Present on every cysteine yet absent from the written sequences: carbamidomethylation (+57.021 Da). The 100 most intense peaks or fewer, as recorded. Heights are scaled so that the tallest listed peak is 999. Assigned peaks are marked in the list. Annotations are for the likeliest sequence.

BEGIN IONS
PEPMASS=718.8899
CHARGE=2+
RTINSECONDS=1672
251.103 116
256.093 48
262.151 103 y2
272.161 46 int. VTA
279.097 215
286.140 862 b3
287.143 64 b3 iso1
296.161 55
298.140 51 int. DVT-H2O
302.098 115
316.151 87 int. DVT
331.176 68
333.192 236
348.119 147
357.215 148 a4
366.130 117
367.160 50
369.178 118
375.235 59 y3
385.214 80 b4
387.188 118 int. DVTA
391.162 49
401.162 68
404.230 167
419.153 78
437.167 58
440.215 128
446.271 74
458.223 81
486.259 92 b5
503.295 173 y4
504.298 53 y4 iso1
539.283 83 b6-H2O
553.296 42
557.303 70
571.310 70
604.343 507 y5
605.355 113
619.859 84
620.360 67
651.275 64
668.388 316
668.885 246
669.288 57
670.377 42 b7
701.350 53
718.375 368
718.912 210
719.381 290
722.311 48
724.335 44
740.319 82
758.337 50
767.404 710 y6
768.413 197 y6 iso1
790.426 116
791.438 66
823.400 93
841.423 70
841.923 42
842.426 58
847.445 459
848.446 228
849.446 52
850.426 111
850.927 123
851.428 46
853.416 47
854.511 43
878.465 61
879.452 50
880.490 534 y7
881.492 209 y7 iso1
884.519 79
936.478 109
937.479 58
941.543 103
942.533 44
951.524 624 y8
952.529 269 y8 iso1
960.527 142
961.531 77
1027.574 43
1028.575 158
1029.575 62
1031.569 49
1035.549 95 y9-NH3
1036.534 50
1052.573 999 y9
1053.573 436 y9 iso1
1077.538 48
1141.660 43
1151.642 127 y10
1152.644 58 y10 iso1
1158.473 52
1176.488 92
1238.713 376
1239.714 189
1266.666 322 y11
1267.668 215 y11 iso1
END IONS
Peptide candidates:
1. AVDVTALYTQISR (prob. 0.80)
2. AVDVTALYTQLSR (prob. 0.20)
Leucine and isoleucine cannot be told apart here.
Neutral mass: 1435.765 Da
Apparently also in the isolation window: YDSAPATDGSGTALGWTVAWK (3+, m/z 718.67): b2 279.097, y2 333.192, b3 366.130, y3 404.230, b4 437.167, y6 790.426, y7 847.445, y8 960.527, y9 1031.569

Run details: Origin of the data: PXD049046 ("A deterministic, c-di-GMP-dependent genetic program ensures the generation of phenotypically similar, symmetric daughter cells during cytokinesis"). The biological source of the sample is Myxococcus xanthus. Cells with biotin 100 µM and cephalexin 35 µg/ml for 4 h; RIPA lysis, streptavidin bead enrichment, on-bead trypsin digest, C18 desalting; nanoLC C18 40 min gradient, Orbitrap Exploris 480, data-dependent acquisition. Sample details: material: cells; treatment: biotin 100 µM and cephalexin 35 µg/ml; time: 4 h; medium: 1% CTT liquid medium; extract: streptavidin enrichment of biotinylated proteins, on-bead tryptic digest. The proteins had been digested by trypsin. Instrument used: Orbitrap Exploris 480. Fragmentation used: HCD.